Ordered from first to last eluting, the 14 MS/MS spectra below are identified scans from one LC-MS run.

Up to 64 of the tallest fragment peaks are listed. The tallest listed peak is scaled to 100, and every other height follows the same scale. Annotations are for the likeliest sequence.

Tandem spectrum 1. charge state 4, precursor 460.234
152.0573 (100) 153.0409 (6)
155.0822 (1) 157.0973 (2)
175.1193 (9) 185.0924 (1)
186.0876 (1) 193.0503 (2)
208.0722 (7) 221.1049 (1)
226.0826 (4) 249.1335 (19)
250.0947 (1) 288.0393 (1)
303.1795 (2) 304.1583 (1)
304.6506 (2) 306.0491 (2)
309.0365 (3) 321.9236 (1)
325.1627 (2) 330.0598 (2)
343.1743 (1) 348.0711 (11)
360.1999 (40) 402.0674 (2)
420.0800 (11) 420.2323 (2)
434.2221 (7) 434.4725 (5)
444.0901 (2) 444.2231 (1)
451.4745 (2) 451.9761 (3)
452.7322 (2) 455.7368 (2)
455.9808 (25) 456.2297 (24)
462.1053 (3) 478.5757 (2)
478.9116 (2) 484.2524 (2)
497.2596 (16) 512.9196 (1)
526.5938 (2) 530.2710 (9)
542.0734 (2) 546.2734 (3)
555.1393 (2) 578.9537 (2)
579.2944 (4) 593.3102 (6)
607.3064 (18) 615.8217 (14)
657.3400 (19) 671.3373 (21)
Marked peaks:
175.12 y1+
303.18 y2+
360.20 y3+
497.26 y4+
249.13 y4++
185.09 b2+
420.23 b7++
530.27 b9++
607.31 b11++
671.34 b12++
343.17 y3-NH3+
304.65 y5-NH3++
157.10 a2+
455.74 prec-H2O++++
455.98 prec-NH3++++
456.23 prec-NH3++++ M+1
Shortlist: {"SPVNRREYGPGQHGQR": "99%"}
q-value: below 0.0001

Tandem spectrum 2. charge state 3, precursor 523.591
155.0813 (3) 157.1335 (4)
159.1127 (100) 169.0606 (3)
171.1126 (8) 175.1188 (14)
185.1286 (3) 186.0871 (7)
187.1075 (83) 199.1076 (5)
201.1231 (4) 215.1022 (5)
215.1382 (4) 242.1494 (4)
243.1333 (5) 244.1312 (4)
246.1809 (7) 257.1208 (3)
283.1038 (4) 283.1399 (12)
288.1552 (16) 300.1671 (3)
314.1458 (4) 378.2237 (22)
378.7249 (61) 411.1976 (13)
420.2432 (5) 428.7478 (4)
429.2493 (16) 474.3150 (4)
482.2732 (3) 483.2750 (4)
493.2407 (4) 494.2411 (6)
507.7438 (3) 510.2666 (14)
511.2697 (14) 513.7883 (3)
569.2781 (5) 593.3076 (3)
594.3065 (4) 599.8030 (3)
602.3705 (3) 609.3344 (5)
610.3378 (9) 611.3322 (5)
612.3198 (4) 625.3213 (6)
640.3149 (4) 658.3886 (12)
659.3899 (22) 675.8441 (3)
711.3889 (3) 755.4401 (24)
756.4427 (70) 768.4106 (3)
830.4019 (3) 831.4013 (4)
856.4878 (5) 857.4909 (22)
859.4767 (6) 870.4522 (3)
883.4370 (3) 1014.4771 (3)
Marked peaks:
175.12 y1+
569.28 y4+
640.31 y5+
768.41 y6+
883.44 y7+
1014.48 y8+
507.74 y8++
599.80 y10++
186.09 b2+
169.06 b2-NH3+
283.10 b4-NH3+
Shortlist: {"ANGGAALMDKAHQER": "90%"}
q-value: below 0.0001

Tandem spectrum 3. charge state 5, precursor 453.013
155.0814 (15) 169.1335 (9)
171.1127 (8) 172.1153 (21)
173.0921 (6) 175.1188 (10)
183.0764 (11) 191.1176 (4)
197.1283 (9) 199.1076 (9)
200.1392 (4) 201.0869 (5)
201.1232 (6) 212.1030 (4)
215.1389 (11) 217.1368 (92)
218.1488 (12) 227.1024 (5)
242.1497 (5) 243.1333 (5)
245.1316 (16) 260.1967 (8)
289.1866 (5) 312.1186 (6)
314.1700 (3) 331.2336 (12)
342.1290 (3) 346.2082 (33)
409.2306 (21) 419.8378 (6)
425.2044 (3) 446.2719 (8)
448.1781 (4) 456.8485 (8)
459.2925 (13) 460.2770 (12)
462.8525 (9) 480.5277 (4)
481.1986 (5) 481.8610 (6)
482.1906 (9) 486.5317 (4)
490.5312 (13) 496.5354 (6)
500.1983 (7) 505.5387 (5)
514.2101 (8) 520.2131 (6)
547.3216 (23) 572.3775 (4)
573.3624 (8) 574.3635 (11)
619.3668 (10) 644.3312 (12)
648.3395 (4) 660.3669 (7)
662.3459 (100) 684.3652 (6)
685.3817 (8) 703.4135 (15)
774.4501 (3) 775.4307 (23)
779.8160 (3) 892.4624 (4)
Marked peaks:
218.15 y2+
289.19 y3+
346.21 y4+
459.29 y5+
572.38 y6+
703.41 y7+
774.45 y8+
199.11 b2+
462.85 b13+++
496.54 b14+++
779.82 b15++
520.21 b15+++
200.14 y2-H2O+
201.12 y2-NH3+
171.11 a2+
Shortlist: {"TPNAMHAC(cam)GHDGHTAMLLGAAK": "90%"}
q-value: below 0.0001

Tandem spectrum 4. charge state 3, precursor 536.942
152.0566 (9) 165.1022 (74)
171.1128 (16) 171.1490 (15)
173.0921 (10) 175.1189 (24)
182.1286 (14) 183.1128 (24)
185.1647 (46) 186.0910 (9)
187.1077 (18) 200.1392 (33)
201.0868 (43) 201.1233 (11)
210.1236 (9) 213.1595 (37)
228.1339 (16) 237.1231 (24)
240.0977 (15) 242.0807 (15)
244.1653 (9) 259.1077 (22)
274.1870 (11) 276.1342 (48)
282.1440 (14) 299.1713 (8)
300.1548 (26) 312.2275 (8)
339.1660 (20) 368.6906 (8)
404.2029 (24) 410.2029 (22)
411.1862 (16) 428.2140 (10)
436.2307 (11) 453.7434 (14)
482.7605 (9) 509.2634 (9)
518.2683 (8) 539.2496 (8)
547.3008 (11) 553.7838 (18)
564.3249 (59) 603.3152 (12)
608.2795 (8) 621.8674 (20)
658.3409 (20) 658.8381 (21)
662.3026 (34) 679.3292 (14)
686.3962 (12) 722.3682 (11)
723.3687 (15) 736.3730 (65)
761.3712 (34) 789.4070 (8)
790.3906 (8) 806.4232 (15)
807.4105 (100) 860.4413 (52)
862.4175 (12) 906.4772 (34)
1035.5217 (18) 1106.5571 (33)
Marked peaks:
564.32 y4+
736.37 y6+
368.69 y6++
807.41 y7+
906.48 y8+
453.74 y8++
1035.52 y9+
518.27 y9++
1106.56 y10+
553.78 y10++
603.32 y11++
276.13 b2+
547.30 y4-NH3+
789.41 y7-H2O+
790.39 y7-NH3+
509.26 y9-H2O++
658.34 y12-H2O++
658.84 y12-NH3++
722.37 y13-H2O++
259.11 b2-NH3+
228.13 internal-VAG
282.14 internal-VAE-H2O
299.17 internal-QVA
300.15 internal-VAE
428.21 internal-QVAE
Shortlist: {"FQQVAEVAGDNRFK": "99%"}
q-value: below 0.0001

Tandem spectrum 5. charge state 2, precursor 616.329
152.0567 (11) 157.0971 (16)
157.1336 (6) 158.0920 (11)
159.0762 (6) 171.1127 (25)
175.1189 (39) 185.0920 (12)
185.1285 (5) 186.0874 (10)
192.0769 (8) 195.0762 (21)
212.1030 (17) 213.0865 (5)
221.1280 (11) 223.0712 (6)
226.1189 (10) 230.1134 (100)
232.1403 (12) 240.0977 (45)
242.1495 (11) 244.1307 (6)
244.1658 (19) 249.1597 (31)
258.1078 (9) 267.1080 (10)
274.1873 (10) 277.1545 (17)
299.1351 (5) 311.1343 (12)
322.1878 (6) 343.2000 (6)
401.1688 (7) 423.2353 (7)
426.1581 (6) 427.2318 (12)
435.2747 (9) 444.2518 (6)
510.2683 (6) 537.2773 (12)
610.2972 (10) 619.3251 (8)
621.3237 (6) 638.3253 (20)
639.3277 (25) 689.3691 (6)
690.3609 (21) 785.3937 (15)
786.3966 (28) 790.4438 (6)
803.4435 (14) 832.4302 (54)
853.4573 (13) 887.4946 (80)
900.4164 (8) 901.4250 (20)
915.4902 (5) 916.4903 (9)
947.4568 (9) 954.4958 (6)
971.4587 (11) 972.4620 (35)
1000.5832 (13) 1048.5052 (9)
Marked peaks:
175.12 y1+
619.33 y5+
690.36 y6+
803.44 y7+
186.09 b2+
158.09 a2+
Shortlist: {"NADKLAAMIER": "90%"}
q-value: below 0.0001
Likely also present: EQADFTNTFR/2 at m/z 614.78, with b2+ 258.11, y2+ 322.19, y3+ 423.24, y4+ 537.28, y5+ 638.33, y6+ 785.39, y7+ 900.42, y8+ 971.46

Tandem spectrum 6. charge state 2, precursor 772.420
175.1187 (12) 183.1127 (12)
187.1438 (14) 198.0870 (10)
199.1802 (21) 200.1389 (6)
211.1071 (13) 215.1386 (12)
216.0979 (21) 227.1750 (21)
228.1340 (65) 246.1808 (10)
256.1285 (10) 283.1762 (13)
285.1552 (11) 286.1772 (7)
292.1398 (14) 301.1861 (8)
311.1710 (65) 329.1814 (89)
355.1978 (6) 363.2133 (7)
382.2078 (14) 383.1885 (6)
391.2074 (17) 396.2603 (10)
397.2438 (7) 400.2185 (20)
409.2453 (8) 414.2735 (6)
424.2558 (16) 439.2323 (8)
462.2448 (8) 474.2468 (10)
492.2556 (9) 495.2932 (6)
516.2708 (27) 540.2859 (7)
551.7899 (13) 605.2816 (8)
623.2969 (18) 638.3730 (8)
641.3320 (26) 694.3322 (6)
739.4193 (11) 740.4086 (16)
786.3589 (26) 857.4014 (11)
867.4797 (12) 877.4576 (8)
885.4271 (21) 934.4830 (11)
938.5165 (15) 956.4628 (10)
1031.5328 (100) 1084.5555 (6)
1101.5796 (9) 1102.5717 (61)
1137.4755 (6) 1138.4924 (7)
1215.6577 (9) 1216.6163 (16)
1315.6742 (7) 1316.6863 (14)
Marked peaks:
246.18 y2+
409.25 y3+
540.29 y4+
641.33 y5+
740.41 y6+
877.46 y7+
439.23 y7++
934.48 y8+
1031.53 y9+
516.27 y9++
1102.57 y10+
551.79 y10++
1215.66 y11+
228.13 b2+
329.18 b3+
1084.56 y10-H2O+
211.11 b2-NH3+
311.17 b3-H2O+
424.26 b4-H2O+
495.29 b5-H2O+
200.14 a2+
301.19 a3+
187.14 internal-TI-CO
198.09 internal-NT-H2O
215.14 internal-TI
216.10 internal-NT
286.18 internal-TIA
292.14 internal-PGH
391.21 internal-PGHV
400.22 internal-NTIA
492.26 internal-PGHVT
623.30 internal-PGHVTM
Shortlist: {"LNTIAPGHVTMYVK": "99%"}
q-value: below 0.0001

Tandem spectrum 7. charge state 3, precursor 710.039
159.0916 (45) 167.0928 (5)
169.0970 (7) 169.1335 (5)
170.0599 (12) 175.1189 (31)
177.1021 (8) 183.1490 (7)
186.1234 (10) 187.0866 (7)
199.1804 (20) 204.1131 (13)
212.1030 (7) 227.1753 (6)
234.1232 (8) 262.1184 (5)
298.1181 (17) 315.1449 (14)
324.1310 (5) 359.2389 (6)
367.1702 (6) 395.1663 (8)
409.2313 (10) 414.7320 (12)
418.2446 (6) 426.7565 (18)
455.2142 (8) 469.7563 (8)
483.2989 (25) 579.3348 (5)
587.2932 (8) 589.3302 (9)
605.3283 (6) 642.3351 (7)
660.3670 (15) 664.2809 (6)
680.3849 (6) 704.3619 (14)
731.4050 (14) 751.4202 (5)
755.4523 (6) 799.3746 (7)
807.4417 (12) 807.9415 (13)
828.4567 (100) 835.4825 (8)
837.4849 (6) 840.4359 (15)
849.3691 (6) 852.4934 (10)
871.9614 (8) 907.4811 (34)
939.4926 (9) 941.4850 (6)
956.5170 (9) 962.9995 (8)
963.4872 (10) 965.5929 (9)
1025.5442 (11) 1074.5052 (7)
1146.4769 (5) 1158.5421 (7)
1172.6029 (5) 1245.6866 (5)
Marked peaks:
175.12 y1+
755.45 y6+
426.76 y7++
965.59 y8+
483.30 y8++
605.33 y10++
807.44 y14++
871.96 y15++
907.48 y16++
315.14 b2+
835.48 y7-NH3+
418.24 y7-NH3++
963.00 y17-NH3++
298.12 b2-NH3+
395.17 b7-NH3++
1146.48 b10-NH3+
704.36 prec-NH3+++
324.13 internal-EGH
455.21 internal-PIED
159.09 imm(W)
807.94 y14++ M+1
Shortlist: {"WQAEGHPIEDLPPVIRDR": "90%"}
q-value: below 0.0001
Likely also present: AASVATGLATDGDFTATGLPHR/3 at m/z 710.36, with y3+ 409.23, y5+ 579.33, y6+ 680.38, y7+ 751.42

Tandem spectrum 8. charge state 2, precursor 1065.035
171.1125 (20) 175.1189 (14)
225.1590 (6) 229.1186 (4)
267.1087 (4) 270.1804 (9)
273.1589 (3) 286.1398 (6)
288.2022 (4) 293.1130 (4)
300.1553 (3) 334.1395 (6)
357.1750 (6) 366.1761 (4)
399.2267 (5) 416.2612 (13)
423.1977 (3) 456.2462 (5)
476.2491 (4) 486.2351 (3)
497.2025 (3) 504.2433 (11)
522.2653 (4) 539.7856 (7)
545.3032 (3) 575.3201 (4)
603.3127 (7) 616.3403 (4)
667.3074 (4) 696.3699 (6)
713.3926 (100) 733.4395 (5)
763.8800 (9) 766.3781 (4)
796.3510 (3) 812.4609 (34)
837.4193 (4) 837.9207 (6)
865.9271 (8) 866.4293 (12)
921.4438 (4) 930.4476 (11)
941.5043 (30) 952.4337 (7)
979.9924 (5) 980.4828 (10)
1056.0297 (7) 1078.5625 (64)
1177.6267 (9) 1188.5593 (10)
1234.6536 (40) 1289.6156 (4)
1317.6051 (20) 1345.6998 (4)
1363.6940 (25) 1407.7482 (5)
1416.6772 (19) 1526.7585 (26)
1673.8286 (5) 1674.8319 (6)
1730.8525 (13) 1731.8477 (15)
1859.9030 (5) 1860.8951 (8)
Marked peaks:
175.12 y1+
288.20 y2+
416.26 y3+
545.30 y4+
616.34 y5+
713.39 y6+
812.46 y7+
941.50 y8+
1078.56 y9+
539.79 y9++
1177.63 y10+
1234.65 y11+
1363.69 y12+
1526.76 y13+
763.88 y13++
1673.83 y14+
837.42 y14++
1730.85 y15+
865.93 y15++
1859.90 y16+
930.45 y16++
171.11 b2+
270.18 b3+
399.23 b4+
456.25 b5+
603.31 b6+
766.38 b7+
952.43 b9+
1188.56 b11+
1317.61 b12+
1416.68 b13+
921.44 b17++
696.37 y6-NH3+
575.32 a6+
1289.62 a12+
1056.03 prec-H2O++
229.12 internal-VE
267.11 internal-HE
286.14 internal-VEG
293.11 internal-YE
300.16 internal-AVE
334.14 internal-EGF
357.18 internal-AVEG
366.18 internal-VHE
423.20 internal-EGVH
497.20 internal-EGFY
837.92 y14++ M+1
866.43 y15++ M+1
1674.83 y14+ M+1
1731.85 y15+ M+1
1860.90 y16+ M+1
Shortlist: {"VAVEGFYEGVHEVPAEQLR": "99%"}
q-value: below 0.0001

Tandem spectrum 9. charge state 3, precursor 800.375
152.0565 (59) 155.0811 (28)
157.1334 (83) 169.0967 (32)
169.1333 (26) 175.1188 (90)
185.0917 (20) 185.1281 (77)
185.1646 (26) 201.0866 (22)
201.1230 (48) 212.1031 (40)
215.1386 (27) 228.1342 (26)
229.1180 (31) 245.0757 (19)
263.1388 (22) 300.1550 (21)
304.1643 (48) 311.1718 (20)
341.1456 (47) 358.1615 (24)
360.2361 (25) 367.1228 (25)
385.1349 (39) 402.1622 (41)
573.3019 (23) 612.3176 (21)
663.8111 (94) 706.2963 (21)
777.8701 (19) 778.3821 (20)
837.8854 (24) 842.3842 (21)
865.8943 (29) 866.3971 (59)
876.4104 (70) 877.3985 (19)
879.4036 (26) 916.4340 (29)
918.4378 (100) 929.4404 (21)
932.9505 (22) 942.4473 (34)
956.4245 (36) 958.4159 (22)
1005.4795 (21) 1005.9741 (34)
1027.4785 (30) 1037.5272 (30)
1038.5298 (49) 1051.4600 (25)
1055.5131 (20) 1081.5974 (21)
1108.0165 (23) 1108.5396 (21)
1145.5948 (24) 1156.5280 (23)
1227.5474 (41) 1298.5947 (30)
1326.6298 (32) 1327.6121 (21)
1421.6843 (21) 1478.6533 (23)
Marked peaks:
175.12 y1+
918.44 y9+
1055.51 y10+
1326.63 y13+
663.81 y13++
777.87 y15++
842.38 y16++
942.45 y18++
385.13 b4-H2O+
358.16 internal-EID
Shortlist: {"EGDTLSLEIDPSSHPAWTGGSSR": "90%"}
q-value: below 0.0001

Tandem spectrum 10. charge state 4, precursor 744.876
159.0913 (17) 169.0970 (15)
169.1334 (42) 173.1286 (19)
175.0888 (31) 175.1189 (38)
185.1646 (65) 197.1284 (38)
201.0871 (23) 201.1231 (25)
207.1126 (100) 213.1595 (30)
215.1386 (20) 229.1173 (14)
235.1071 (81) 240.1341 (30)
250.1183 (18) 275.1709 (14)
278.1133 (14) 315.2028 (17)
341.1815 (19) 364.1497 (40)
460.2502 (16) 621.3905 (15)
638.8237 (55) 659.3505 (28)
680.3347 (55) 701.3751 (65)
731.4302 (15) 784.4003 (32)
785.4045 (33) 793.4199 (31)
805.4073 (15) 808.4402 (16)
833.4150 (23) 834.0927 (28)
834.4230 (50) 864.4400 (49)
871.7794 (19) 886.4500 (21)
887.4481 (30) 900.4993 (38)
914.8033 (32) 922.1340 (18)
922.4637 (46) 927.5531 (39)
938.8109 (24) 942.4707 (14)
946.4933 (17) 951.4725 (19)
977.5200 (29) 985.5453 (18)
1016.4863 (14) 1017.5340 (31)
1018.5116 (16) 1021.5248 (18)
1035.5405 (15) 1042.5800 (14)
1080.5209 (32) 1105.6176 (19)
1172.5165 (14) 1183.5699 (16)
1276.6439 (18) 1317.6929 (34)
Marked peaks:
175.12 y1+
701.38 y6+
864.44 y7+
977.52 y8+
1105.62 y9+
1317.69 y11+
659.35 y11++
834.09 y21+++
871.78 y22+++
914.80 y23+++
235.11 b2+
364.15 b3+
207.11 a2+
341.18 internal-PDK
834.42 y21+++ M+1
Shortlist: {"YAEIFEANRPMLSHPDKIYPGQMLR": "90%"}
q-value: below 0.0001
Likely also present: QVAMHIAAVNPAALSEAEMDPVVVEKEK/4 at m/z 744.88, with y6+ 731.43, y8+ 927.55, b10+ 1035.54, y9+ 1042.58

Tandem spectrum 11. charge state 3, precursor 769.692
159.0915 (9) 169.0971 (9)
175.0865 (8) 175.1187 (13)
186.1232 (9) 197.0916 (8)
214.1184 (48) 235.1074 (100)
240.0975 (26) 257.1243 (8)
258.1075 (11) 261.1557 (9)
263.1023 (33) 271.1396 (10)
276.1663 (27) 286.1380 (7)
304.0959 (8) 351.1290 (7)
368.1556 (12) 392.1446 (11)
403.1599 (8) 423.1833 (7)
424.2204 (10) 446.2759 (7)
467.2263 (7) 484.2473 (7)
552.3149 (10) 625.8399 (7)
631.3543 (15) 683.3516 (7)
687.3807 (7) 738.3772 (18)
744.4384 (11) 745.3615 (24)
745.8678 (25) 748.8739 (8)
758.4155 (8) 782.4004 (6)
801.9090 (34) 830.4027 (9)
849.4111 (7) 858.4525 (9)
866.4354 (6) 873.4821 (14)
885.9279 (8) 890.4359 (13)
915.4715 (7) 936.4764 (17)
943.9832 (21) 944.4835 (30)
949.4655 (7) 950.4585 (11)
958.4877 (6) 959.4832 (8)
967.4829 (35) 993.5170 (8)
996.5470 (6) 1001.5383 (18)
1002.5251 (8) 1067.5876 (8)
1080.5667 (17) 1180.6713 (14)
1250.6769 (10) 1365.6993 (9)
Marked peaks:
261.16 y2+
424.22 y3+
552.31 y4+
738.38 y6+
866.44 y7+
967.48 y8+
484.25 y8++
1080.57 y9+
1250.68 y11+
625.84 y11++
1365.70 y12+
683.35 y12++
748.87 y13++
830.40 y14++
263.10 b2+
392.14 b3+
849.41 y7-NH3+
949.47 y8-H2O+
950.46 y8-NH3+
885.93 y15-NH3++
235.11 a2+
286.14 internal-DGL
304.10 internal-MDG
Shortlist: {"DFEQQYMDGLITQGEKYNK": "99%"}
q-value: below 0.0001

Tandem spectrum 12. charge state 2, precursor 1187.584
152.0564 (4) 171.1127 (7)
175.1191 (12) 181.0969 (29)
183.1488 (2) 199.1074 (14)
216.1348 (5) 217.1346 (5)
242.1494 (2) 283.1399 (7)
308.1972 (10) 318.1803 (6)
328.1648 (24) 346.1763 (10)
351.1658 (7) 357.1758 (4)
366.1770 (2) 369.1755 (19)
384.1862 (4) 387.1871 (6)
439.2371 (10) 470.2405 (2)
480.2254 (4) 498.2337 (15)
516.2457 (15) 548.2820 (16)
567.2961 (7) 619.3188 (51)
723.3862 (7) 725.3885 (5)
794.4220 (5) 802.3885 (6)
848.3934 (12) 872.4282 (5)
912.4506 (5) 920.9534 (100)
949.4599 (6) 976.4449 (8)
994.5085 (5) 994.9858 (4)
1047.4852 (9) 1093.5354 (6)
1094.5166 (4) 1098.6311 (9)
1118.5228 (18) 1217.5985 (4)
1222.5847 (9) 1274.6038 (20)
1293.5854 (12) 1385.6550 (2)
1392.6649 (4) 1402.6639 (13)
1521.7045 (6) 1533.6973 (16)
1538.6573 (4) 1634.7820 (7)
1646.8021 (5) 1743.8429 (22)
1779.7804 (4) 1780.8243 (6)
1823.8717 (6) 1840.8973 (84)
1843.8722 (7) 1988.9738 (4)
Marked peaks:
175.12 y1+
548.28 y4+
619.32 y5+
848.39 y8+
976.44 y9+
1047.49 y10+
1118.52 y11+
1217.60 y12+
1274.60 y13+
1402.66 y14+
1533.70 y15+
1646.80 y16+
1743.84 y17+
872.43 y17++
1840.90 y18+
920.95 y18++
1093.54 y21++
387.19 b4+
1385.66 y14-NH3+
1823.87 y18-NH3+
912.45 y18-NH3++
369.18 b4-H2O+
516.25 b5-H2O+
171.11 internal-VA
181.10 internal-TP-H2O
199.11 internal-TP
242.15 internal-VAA
308.20 internal-PPL
328.16 internal-PTF-H2O
346.18 internal-PTF
439.24 internal-PPLM
470.24 internal-PLMQ
567.30 internal-PPLMQ
Shortlist: {"STPTFPPLMQGVAAQGGDAPFER": "90%"}
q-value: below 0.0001

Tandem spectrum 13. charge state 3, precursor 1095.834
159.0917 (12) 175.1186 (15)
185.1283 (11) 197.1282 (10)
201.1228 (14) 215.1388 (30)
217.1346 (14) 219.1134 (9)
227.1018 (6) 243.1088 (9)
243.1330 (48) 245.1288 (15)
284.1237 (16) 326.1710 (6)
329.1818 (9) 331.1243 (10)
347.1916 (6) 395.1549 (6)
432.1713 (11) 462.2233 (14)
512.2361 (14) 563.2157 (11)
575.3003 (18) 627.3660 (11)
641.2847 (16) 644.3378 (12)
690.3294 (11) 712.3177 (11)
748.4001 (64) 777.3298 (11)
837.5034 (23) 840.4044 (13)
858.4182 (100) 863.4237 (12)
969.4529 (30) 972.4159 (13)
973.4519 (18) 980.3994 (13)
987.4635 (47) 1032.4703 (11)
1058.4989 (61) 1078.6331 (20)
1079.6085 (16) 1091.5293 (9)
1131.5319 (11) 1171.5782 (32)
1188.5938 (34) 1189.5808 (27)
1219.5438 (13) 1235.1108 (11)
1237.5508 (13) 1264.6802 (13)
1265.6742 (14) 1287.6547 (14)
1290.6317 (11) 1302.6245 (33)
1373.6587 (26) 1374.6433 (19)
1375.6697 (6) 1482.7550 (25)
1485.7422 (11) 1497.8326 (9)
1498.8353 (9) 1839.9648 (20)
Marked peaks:
347.19 y3+
462.22 y4+
575.30 y5+
690.33 y6+
858.42 y8+
987.46 y9+
1058.50 y10+
1171.58 y11+
1302.62 y12+
1373.66 y13+
219.11 b2+
980.40 b9+
1237.55 b12+
201.12 y2-NH3+
329.18 y3-H2O+
840.40 y8-H2O+
969.45 y9-H2O+
1219.54 b12-H2O+
284.12 internal-PAD
331.12 internal-TND
432.17 internal-TTND
512.24 internal-PADLD
Shortlist: {"FATSDDM(ox)PVSAVMTTNDLAMLAEPADLDEAK": "90%"}
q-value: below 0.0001

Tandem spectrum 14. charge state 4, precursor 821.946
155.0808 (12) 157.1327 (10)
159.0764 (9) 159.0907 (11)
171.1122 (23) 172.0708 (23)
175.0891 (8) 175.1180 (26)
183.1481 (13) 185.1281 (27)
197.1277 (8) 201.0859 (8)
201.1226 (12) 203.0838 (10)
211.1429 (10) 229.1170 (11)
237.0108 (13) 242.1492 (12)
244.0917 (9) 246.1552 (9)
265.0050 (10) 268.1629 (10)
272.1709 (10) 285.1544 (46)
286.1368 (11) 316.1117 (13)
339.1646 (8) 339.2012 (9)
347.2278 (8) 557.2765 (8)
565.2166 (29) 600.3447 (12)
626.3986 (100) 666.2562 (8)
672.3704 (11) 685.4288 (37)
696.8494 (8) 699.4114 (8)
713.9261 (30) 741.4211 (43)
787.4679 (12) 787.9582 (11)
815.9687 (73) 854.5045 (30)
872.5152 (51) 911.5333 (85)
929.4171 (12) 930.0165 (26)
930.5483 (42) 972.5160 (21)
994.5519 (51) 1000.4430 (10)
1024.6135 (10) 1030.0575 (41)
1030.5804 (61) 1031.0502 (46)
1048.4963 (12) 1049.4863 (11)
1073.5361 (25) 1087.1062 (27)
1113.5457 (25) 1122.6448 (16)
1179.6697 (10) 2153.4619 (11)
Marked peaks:
175.12 y1+
713.93 y13++
787.47 y14++
815.97 y15++
872.52 y16++
930.02 y17++
994.55 y18++
1030.06 y19++
172.07 b2+
285.15 b3+
929.42 b10+
1113.55 b12+
600.34 y11-NH3++
339.16 b4-NH3+
242.15 internal-GIA
286.14 internal-DIG
316.11 internal-AED
Shortlist: {"NGIASTDAQALAIAEDIGFPLVIRPSYVLGGR": "90%"}
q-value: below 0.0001

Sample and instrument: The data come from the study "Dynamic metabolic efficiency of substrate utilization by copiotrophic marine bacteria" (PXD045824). The study's record names Alteromonas macleodii and Ruegeria pomeroyi DSS-3. Recorded for this sample: strain: DSS-3; material: cells; medium: glucose + acetate. Protein digestion was performed with trypsin. Spectrometer: Orbitrap Fusion.